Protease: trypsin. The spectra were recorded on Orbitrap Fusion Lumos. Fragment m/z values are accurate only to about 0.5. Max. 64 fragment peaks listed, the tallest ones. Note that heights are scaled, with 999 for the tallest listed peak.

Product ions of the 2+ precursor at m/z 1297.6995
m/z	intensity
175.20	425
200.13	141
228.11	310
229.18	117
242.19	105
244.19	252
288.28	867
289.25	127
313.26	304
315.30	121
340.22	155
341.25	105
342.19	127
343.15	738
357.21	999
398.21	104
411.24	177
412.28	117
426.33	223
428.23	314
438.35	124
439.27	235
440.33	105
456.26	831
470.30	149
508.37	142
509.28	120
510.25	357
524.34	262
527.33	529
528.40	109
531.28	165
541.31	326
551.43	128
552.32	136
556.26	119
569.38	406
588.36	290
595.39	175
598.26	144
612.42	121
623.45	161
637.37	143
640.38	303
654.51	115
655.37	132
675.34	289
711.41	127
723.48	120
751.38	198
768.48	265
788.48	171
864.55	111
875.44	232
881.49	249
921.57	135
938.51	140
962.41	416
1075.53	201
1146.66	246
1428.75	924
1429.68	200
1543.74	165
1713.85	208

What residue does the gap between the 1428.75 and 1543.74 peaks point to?
A gap of 114.99 fits aspartate (D), residue mass 115.03.

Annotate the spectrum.
y1 175.20 | y2 288.28 | y4 531.28 | y5 588.36 | y6 675.34 | y7 788.48 | y8 875.44 | y9 962.41 | y10 1075.53 | y11 1146.66 | y14 1428.75 | y15 1543.74 | y17 1713.85 | b2 228.11 | b3 357.21 | b4 456.26 | b5 569.38 | b6 640.38 | b7 768.48 | b8 881.49 | b9 938.51 | b3-NH3 340.22 | b4-H2O 438.35 | b4-NH3 439.27 | b5-H2O 551.43 | b5-NH3 552.32 | b6-NH3 623.45 | b7-NH3 751.38 | b8-NH3 864.55 | b9-NH3 921.57 | a2 200.13 | a4 428.23 | a5 541.31 | a6 612.42 | y14 iso1 1429.68

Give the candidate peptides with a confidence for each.
INEVLAQLGLDPNAALSSLSGGWLR
Confidence: very strong

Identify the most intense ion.
The peak at m/z 357.21 is assigned to b3, which represents the first 3 residues (INE), charge 1+.

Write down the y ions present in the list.
y1, y2, y4, y5, y6, y7, y8, y9, y10, y11, y14, y15 and y17.

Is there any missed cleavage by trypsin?
The peptide contains none.

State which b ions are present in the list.
b2, b3, b4, b5, b6, b7, b8 and b9.